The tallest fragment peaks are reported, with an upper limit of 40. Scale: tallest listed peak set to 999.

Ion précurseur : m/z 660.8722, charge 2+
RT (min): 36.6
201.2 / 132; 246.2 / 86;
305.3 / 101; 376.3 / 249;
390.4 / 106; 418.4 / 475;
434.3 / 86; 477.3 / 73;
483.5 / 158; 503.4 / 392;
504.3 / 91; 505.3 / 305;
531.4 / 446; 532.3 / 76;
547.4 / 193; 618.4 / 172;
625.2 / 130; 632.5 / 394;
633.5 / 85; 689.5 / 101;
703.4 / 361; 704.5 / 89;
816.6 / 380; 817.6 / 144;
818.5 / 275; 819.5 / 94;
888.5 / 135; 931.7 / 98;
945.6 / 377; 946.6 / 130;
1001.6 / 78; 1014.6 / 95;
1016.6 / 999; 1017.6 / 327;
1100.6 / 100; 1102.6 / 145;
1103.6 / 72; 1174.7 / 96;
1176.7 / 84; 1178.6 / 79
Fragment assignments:
390.4: y3 +QSR
503.4: y4 +I
632.5: y5 +E
703.4: y6 +A
816.6: y7 +I
945.6: y8 +E
376.3: b1 +(itraq8)-A
505.3: b2 +E
618.4: b3 +I
689.5: b4 +A
818.5: b5 +E
931.7: b6 +I
477.3: a2
504.3: y4 M+1
633.5: y5 M+1
704.5: y6 M+1
817.6: y7 M+1
819.5: b5 M+1
946.6: y8 M+1
Peptide matches:
* (itraq8)-AEIAEIQSR	99%
Calculated monoisotopic mass: 1319.7352 Da | Precursor mass error: -4.0 ppm | Share of listed intensity explained: 49% | Bonds covered: 6 of 8 | Precursor neutral mass: 1319.730 Da

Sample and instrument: Sample: Rattus rattus. Recorded for this sample: material: INS-1E insulinoma cells; strain: INS-1E. The protease here was trypsin. Fragmentation was carried out by CID, with LTQ Orbitrap Velos as the instrument. The fragment scans are low resolution (about ±0.5 m/z).